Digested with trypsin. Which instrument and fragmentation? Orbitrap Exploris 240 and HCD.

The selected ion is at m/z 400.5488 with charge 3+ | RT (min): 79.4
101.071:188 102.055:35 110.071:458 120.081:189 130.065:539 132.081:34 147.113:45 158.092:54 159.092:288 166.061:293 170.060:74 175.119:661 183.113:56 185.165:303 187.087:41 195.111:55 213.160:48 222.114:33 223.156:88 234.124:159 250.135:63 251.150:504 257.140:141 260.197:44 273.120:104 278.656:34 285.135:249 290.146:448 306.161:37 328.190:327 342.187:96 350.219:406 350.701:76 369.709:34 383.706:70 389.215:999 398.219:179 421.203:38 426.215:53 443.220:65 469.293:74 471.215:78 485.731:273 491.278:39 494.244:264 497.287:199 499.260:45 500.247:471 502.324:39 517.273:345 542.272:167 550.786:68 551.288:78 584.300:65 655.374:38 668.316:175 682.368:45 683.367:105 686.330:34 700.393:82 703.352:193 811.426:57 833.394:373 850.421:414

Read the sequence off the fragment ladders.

The precursor ion (m/z 400.5488, charge 3+) has a neutral mass of 1198.625 Da.

Starting from water plus a proton (19.018), the y series reads from the C-terminus:
y1 175.119: +156.101 = R
y2 290.146: +115.027 = D
y3 389.215: +99.069 = V
y4 517.273: +128.058 = Q
y5 703.352: +186.079 = W
y6 850.421: +147.069 = F
From the end of the y ladder to the whole peptide (MH+): 349.21 = an unassigned stretch

Start at 1.007 (a proton) and follow the b series from the N-terminus:
b2 213.160: +212.153 = a gap consistent with L/I + V
b3 350.219: +137.059 = H
b4 497.287: +147.068 = F
b5 683.367: +186.080 = W
b6 811.426: +128.059 = Q
From the last b ion up to MH+ less water: 370.20 = an unassigned stretch

What the steps support is [gap 212.153]HFWQVDR; they leave the rest open.

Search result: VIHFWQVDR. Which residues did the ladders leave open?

212.153: VI, 212.152 by calculation
The whole peptide comes to 1198.625 Da, against 1198.625 measured.

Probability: 0.99
Peak annotations: 389.215 -> y3, 175.119 -> y1, 251.150 -> internal IH, 500.247 -> y4-NH3, 110.071 -> imm(H), 290.146 -> y2, 850.421 -> y6, 350.219 -> b3, 833.394 -> y6-NH3, 517.273 -> y4, 185.165 -> a2, 159.092 -> imm(W), 485.731 -> y7-NH3++, 494.244 -> y7++, 285.135 -> internal HF, 497.287 -> b4, 703.352 -> y5, 120.081 -> imm(F), 101.071 -> imm(Q), 398.219 -> internal IHF, 542.272 -> y8-NH3++, 257.140 -> internal HF-CO, 683.367 -> b5, 273.120 -> y2-NH3, 342.187 -> b5++, 223.156 -> internal IH-CO, 471.215 -> internal HFW, 551.288 -> y8++ iso1, 469.293 -> a4, 550.786 -> y8++, 584.300 -> internal IHFW, 250.135 -> y4-H2O++, 811.426 -> b6, 195.111 -> y3++, 158.092 -> y1-NH3, 213.160 -> b2, 499.260 -> y4-H2O, 655.374 -> a5, 686.330 -> y5-NH3